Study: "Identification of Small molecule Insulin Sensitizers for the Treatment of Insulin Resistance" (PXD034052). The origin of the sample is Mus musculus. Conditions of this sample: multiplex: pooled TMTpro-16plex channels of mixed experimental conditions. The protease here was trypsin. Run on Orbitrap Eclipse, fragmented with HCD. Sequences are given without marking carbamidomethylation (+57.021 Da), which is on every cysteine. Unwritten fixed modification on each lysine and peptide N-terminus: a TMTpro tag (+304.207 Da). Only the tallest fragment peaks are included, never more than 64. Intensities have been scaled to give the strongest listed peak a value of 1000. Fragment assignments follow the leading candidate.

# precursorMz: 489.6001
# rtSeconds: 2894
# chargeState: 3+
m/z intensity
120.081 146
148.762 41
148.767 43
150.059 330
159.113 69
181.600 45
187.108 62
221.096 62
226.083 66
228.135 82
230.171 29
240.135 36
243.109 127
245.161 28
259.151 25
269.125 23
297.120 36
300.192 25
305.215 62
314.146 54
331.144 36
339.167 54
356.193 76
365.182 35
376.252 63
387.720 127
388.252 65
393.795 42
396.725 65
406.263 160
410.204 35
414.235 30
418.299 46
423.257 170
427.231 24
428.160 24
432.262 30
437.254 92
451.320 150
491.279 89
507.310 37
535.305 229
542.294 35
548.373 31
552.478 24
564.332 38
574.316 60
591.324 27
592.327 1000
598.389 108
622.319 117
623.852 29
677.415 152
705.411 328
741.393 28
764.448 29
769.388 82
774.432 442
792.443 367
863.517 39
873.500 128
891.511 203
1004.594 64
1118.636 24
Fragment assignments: 150.059 -> y1; 159.113 -> internal-SV-CO; 187.108 -> internal-SV; 221.096 -> y2; 228.135 -> internal-LN; 243.109 -> internal-NQ; 300.192 -> internal-LSV; 305.215 -> whole tag; 314.146 -> internal-NQA; 331.144 -> y3-H2O; 356.193 -> internal-LNQ; 406.263 -> b1; 414.235 -> internal-SVLN; 427.231 -> internal-LNQA; 507.310 -> a2; 535.305 -> b2; 564.332 -> a3; 574.316 -> b3-H2O; 592.327 -> b3; 677.415 -> a4; 705.411 -> b4; 764.448 -> a5; 774.432 -> b5-H2O; 792.443 -> b5; 863.517 -> a6; 873.500 -> b6-H2O; 891.511 -> b6; 1004.594 -> b7; 1118.636 -> b8
Best match: TEGLSVLNQAM (high, 99%)
Calculated mass: 1465.7771 Da; Intensity explained: 68%; Backbone bonds with an ion: 10 of 10; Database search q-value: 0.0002; Neutral mass: 1465.778 Da; Peptide ends: one end was not made by the enzyme; Residues the ladder does not order: none